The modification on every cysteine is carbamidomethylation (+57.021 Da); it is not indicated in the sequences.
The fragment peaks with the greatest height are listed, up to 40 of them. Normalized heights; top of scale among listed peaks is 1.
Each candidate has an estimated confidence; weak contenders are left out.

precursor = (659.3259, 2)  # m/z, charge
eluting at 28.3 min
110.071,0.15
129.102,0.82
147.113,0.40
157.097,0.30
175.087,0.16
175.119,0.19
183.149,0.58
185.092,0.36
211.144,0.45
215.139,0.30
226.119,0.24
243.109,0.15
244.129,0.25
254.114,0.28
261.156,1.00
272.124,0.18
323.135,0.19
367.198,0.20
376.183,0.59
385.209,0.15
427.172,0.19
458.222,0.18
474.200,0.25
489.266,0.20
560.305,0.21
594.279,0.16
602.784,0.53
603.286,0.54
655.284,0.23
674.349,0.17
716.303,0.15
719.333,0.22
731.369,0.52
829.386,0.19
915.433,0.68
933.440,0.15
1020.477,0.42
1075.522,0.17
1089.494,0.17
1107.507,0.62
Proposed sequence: LPSSW(+15.99)GNAIDNK, 0.90
Modifications: oxidation on W5; Formula: C57H88N16O20; Mass error: +0.9 ppm; Share of listed intensity explained: 82%; Cleavages seen: 11 of 11; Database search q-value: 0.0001; Precursor neutral mass: 1316.637 Da; Order not fixed by the main ion series: none
Ion assignments: 147.113 [y1], 261.156 [y2], 376.183 [y3], 489.266 [y4], 560.305 [y5], 674.349 [y6], 731.369 [y7], 933.440 [y8], 1020.477 [y9], 1107.507 [y10], 602.784 [y11++], 211.144 [b2], 385.209 [b4], 829.386 [b8], 129.102 [y1-H2O], 244.129 [y2-NH3], 915.433 [y8-H2O], 458.222 [y8-H2O++], 1089.494 [y10-H2O], 367.198 [b4-H2O], 183.149 [a2], 157.097 [int. PS-CO], 185.092 [int. PS], 243.109 [int. GNA], 254.114 [int. PSS-H2O], 272.124 [int. PSS], 474.200 [int. PSSW(+15.99)], 603.286 [y11++ isotope]

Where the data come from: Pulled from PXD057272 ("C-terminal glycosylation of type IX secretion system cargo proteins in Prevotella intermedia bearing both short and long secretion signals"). Material from Prevotella intermedia ATCC 25611 = DSM 20706 was analysed. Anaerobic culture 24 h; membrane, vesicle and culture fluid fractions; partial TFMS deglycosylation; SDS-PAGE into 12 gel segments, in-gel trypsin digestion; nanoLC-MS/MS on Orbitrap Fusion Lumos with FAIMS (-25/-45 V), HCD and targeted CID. Conditions of this sample: strain: ATCC 25611; medium: brain-heart infusion and tryptic soy broth with hemin, vitamin K and cysteine; time: 24 h growth. Cleavage enzyme: trypsin. Note that the instrument was Orbitrap Fusion Lumos.